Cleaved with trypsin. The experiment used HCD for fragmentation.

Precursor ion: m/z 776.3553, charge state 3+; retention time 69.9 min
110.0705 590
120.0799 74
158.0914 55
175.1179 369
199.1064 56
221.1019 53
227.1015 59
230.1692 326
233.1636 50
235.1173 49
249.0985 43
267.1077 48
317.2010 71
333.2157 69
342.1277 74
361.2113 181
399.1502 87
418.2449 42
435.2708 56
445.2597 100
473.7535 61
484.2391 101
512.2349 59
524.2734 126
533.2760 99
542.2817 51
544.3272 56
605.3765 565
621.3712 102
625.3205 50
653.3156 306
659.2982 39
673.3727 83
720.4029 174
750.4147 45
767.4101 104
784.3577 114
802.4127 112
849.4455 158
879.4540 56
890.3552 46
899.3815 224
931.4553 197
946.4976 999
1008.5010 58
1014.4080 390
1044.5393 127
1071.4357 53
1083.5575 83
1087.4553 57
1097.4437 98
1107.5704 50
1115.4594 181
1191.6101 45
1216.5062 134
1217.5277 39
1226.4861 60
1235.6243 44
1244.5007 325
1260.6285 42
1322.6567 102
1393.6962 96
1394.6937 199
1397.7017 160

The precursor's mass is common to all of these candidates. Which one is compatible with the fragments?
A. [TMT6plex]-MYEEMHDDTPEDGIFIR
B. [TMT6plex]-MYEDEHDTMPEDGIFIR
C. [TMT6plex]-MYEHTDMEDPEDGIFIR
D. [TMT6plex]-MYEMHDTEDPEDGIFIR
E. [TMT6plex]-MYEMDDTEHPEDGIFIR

(E)
In terms of matched b and y ions, the counts are 11 for A, 11 for B, 11 for C, 12 for D and 18 for E.

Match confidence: 99%
Peak identities: 175.1179 (y(1)); 435.2708 (y(3)); 605.3765 (y(5)); 720.4029 (y(6)); 849.4455 (y(7)); 946.4976 (y(8)); 473.7535 (y(8)++); 1083.5575 (y(9)); 542.2817 (y(9)++); 361.2113 (b(1)); 524.2734 (b(2)); 653.3156 (b(3)); 784.3577 (b(4)); 899.3815 (b(5)); 1014.4080 (b(6)); 1115.4594 (b(7)); 1244.5007 (b(8)); 890.3552 (b(13)++); 158.0914 (y(1)-NH3); 418.2449 (y(3)-NH3); 533.2760 (y(9)-H2O++); 1097.4437 (b(7)-H2O); 1226.4861 (b(8)-H2O); 333.2157 (a(1)); 625.3205 (a(3)); 1087.4553 (a(7)); 1216.5062 (a(8)); 199.1064 (internal-PE-CO); 227.1015 (internal-PE); 235.1173 (internal-HP); 249.0985 (internal-EH-H2O); 267.1077 (internal-EH); 342.1277 (internal-PED); 399.1502 (internal-PEDG); 512.2349 (internal-PEDGI); 659.2982 (internal-PEDGIF); 110.0705 (immonium H); 120.0799 (immonium F); 230.1692 (tag ion)